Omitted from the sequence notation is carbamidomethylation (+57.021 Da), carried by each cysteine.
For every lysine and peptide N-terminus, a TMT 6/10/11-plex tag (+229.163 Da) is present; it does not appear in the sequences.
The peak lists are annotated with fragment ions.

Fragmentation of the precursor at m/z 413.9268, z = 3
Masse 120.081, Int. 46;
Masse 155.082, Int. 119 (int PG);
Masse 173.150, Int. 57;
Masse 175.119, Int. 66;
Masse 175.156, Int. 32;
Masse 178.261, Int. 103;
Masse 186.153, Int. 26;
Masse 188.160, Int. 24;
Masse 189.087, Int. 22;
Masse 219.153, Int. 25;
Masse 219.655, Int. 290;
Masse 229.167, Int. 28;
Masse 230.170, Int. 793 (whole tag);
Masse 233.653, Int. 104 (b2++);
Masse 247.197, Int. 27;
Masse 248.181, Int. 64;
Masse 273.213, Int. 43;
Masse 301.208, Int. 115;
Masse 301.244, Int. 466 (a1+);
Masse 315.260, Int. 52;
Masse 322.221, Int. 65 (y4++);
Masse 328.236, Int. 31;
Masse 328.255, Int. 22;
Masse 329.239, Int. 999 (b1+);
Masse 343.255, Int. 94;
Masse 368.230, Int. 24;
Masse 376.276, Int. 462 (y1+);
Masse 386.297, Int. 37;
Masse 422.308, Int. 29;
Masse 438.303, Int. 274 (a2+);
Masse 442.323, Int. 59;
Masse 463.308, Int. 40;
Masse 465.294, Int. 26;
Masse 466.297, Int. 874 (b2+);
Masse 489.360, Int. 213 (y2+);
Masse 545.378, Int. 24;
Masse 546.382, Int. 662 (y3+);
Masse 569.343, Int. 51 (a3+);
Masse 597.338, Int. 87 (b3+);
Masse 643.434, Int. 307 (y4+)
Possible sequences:
#1 VHMPGLK (0.99)
Modifications: only the fixed ones
Elemental formula: C51[13C]8H100N12[15N]2O12S
Explained intensity: 80%
Protein: Protein AHNAK2 isoform X2 (Ahnak2, A0A9J7FZR3)
Order taken from the database: none

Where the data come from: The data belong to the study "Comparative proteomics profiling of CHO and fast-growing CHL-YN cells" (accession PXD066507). Derived from Cricetulus griseus. Conditions of this sample: tmt channels: CHO-K1-IgG cells, CHL-YN-IgG cells, lung tissue (triplicates); fraction: 24. Proteolysis was carried out with trypsin. Spectra from Orbitrap Fusion Lumos, fragmentation method HCD.